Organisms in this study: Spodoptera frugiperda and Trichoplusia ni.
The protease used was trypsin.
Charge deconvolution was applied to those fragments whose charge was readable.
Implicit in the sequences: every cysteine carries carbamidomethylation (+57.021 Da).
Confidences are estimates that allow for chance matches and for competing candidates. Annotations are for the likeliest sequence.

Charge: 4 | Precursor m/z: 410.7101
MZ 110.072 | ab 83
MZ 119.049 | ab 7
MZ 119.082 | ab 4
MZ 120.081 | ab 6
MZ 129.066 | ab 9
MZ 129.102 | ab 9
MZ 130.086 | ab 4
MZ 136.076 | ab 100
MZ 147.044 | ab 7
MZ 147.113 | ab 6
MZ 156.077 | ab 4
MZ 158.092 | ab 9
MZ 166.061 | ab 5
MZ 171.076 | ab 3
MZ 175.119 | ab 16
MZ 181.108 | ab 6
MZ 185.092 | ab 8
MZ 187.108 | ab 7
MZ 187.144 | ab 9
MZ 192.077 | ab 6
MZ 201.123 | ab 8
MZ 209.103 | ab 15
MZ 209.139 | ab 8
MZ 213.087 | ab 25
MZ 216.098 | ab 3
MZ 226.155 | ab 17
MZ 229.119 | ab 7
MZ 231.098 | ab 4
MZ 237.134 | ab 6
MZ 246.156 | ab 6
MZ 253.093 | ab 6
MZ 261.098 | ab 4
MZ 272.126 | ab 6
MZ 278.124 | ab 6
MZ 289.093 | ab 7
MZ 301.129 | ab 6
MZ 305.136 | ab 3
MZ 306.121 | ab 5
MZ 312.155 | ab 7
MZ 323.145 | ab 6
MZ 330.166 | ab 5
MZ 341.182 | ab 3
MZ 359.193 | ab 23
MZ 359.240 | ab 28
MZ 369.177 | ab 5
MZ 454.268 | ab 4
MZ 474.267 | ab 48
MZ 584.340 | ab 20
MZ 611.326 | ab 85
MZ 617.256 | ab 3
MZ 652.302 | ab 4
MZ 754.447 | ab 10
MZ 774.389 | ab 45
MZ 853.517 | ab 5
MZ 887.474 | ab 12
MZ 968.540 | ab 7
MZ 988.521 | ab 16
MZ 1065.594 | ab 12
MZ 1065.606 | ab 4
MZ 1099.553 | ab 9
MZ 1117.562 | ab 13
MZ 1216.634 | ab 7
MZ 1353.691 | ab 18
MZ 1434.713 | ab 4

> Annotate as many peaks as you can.
175.119 y1+, 246.156 y2+, 359.240 y3+, 474.267 y4+, 611.326 y5+, 774.389 y6+, 887.474 y7+, 988.521 y8+, 1117.562 y9+, 1216.634 y10+, 1353.691 y11+, 216.098 b2+, 652.302 b6+, 158.092 y1-NH3+, 1099.553 y9-H2O+, 181.108 int. AH-CO, 201.123 int. VE-CO, 209.103 int. AH, 209.139 int. HV-CO, 213.087 int. ET-H2O, 229.119 int. VE, 231.098 int. ET, 237.134 int. HV, 253.093 int. HD, 301.129 int. YH, 312.155 int. VET-H2O, 323.145 int. NAH, 330.166 int. VET, 110.072 immonium H, 136.076 immonium Y

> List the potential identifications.
TNAHVETLYHDIAR (0.99)

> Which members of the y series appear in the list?
y1, y2, y3, y4, y5, y6, y7, y8, y9, y10 and y11.

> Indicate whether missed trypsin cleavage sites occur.
Zero.

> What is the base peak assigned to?
m/z: 136.076 | Ion: immonium Y | Description: the immonium ion of tyrosine

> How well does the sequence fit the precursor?
Error -0.1 ppm vs. calculated m/z 410.7101.